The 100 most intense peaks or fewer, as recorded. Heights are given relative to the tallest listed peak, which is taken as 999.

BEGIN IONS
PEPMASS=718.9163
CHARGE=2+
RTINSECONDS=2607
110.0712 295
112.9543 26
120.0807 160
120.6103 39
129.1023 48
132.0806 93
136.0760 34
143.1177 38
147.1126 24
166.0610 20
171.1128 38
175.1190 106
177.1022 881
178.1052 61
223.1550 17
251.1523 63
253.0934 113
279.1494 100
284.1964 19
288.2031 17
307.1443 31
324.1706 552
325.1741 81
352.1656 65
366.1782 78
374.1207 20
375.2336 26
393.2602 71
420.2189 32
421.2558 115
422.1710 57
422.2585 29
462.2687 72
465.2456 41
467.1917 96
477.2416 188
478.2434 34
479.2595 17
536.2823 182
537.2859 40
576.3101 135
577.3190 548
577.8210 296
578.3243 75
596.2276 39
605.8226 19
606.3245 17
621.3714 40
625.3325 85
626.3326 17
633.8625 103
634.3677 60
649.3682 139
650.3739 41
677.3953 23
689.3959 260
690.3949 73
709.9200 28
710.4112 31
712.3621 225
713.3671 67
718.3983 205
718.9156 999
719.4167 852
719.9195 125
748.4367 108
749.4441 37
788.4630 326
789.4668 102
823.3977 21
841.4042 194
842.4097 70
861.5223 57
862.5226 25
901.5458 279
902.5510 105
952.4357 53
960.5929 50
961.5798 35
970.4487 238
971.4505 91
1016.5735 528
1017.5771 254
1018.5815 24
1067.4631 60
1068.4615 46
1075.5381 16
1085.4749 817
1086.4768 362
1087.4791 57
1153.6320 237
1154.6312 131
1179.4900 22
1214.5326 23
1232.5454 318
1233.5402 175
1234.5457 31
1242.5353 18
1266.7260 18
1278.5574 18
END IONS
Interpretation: GLIHDIVLVGGSTR
Confidence: 0.99
PTMs: none; Chemical formula: C63H109N19O19; Monoisotopic mass: 1435.8147 Da; Precursor mass error: +2.3 ppm; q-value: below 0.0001; Observed mass: 1435.818 Da; Stretches of unproven order: G1-L2, G11-T13
Assigned peaks: 175.1190 y1+ +R, 420.2189 y4+ +GST, 477.2416 y5+ +G, 576.3101 y6+ +V, 689.3959 y7+ +L, 788.4630 y8+ +V, 901.5458 y9+ +I, 1016.5735 y10+ +D, 1153.6320 y11+ +H, 577.3190 y11++, 1266.7260 y12+ +I, 633.8625 y12++, 171.1128 b2+ +GL, 284.1964 b3+ +I, 421.2558 b4+ +H, 536.2823 b5+ +D, 649.3682 b6+ +I, 748.4367 b7+ +V, 861.5223 b8+ +L, 960.5929 b9+ +V, 143.1177 a2+, 393.2602 a4+, 621.3714 a6+, 718.9156 p++, 223.1550 int(IH-CO), 251.1523 int(IH), 253.0934 int(HD), 366.1782 int(IHD), 465.2456 int(HDIV), 479.2595 int(LIHD), 110.0712 H immonium, 422.2585 b4+ isotope, 478.2434 y5+ isotope, 537.2859 b5+ isotope, 577.8210 y11++ isotope, 578.3243 y11++ 2nd isotope, 634.3677 y12++ isotope, 650.3739 b6+ isotope, 690.3949 y7+ isotope, 719.4167 p++ isotope, 719.9195 p++ 2nd isotope, 749.4441 b7+ isotope, 789.4668 y8+ isotope, 862.5226 b8+ isotope, 902.5510 y9+ isotope, 1017.5771 y10+ isotope, 1018.5815 y10+ 2nd isotope, 1154.6312 y11+ isotope

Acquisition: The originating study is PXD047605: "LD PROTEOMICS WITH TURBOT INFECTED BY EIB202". Organism of origin: Scophthalmus maximus. The proteins underwent trypsin digestion. The measurements used Q Exactive HF as the mass spectrometer and HCD for fragmentation.